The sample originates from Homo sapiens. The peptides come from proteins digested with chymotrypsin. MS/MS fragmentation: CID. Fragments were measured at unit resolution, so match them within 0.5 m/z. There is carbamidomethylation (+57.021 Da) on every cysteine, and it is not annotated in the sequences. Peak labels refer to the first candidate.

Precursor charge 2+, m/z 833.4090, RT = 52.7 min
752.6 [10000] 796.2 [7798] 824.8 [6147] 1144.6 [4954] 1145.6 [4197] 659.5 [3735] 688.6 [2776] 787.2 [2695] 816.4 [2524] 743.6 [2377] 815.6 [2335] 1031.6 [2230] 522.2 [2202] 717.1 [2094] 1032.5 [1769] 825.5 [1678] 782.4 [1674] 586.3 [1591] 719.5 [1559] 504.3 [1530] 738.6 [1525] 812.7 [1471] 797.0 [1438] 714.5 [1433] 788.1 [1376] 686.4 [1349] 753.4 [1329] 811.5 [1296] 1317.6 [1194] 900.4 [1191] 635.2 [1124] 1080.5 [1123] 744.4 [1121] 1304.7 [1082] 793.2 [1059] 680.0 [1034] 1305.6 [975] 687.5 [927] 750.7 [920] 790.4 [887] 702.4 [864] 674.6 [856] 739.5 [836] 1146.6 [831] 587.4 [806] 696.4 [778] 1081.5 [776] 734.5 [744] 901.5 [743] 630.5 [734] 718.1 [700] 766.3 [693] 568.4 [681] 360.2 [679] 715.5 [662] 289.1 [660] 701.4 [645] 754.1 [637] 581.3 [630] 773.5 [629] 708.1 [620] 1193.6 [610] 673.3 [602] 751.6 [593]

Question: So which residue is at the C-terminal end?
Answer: G = glycine.

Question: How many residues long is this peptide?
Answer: A total of 16 residues.

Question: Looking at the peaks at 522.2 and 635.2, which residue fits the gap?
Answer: Measured gap 113.0 versus residue mass 113.1: a match to leucine or isoleucine (L/I).

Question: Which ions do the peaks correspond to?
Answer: 522.2 = y6, 635.2 = y7, 766.3 = y8, 1080.5 = y11, 1193.6 = y12, 586.3 = b5, 714.5 = b6, 900.4 = b8, 1031.6 = b9, 1144.6 = b10, 1304.7 = b11, 688.6 = b12 2+, 717.1 = b13 2+, 752.6 = b14 2+, 796.2 = b15 2+, 504.3 = y6-H2O, 568.4 = b5-H2O, 696.4 = b6-H2O, 811.5 = b7-H2O, 686.4 = a6, 824.8 = prec-H2O 2+, 587.4 = b5 M+1, 715.5 = b6 M+1, 901.5 = b8 M+1, 1032.5 = b9 M+1, 1081.5 = y11 M+1, 1145.6 = b10 M+1, 1305.6 = b11 M+1

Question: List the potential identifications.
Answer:
#1 WGTKIKDAMICAGASG	firm, 99%

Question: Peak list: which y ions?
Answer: y6, y7, y8, y11 and y12.

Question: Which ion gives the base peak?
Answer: That peak, m/z 752.6, is b14 2+: the first 14 residues (WGTKIKDAMICAGA), charge 2+.

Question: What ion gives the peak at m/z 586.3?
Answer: m/z 586.3 = b5; the first 5 residues (WGTKI), charge 1+.

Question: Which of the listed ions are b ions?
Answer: b5, b6, b8, b9, b10, b11, b12, b13, b14 and b15.